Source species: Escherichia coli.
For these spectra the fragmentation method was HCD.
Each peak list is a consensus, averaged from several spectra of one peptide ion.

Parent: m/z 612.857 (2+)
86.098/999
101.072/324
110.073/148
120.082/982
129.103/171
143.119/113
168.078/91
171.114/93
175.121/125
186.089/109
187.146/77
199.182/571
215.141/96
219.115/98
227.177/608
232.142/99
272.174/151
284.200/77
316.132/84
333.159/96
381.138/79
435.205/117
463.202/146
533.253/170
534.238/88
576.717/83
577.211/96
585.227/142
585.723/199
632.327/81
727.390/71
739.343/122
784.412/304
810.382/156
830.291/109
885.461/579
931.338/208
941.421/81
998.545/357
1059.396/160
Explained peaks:
imm. L/I 86.10
y1 175.12
internal IT-CO 187.15
a2 199.18
internal IT 215.14
b2 227.18
y2 272.17
y6 727.39
y7 784.41
y8 885.46
y9 998.55
Peptide: ILITGNNLNPR
Reliability: 0.99
Also possible: none
PTMs: none | Chemical formula: C53H93N17O16 | Share of listed intensity explained: 47% | Order taken from the database: N6-N9